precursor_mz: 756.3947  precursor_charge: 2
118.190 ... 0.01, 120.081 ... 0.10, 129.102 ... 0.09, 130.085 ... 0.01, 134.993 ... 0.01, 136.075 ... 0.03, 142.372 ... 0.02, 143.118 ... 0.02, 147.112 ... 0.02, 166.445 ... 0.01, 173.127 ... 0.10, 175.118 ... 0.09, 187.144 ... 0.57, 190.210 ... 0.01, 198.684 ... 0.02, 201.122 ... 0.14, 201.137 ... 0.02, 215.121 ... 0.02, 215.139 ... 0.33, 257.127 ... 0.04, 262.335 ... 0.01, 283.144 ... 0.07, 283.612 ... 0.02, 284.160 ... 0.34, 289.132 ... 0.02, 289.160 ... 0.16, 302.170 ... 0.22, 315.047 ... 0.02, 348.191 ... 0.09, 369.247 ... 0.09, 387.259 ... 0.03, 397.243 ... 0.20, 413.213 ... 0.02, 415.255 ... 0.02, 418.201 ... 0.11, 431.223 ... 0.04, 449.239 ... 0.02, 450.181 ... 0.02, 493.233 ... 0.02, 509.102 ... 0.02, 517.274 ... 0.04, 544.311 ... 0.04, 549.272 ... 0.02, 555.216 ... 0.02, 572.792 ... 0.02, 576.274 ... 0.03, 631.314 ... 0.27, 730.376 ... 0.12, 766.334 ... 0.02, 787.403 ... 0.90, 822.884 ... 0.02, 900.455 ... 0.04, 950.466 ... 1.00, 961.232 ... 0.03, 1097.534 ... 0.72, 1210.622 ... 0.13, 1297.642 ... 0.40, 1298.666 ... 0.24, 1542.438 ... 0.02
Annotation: [(175.118, "y1 +R"), (289.160, "y2 +N"), (418.201, "y3 +E"), (517.274, "y4 +V"), (631.314, "y5 +N"), (730.376, "y6 +V"), (787.403, "y7 +G"), (950.466, "y8 +Y"), (1097.534, "y9 +F"), (549.272, "y9++"), (1210.622, "y10 +L"), (1297.642, "y11 +S"), (215.139, "b2 +TL"), (302.170, "b3 +S"), (415.255, "b4 +L"), (284.160, "b3-H2O"), (397.243, "b4-H2O"), (544.311, "b5-H2O"), (187.144, "a2"), (387.259, "a4"), (173.127, "internal-LS-CO"), (201.122, "internal-LS"), (348.191, "internal-SLF"), (120.081, "Imm-F"), (136.075, "Imm-Y")]
Proposed peptide: TLSLFYGVNVENR (0.99)
Mods: none
Chemical formula: C68H106N18O21
Error: -2.1 ppm
Backbone bonds with an ion: 11 of 12
Protein match: MORC family CW-type zinc finger protein 1 (MORC1, Q86VD1)

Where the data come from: The sample derives from Homo sapiens. Proteolysis: trypsin. Fragmentation = HCD.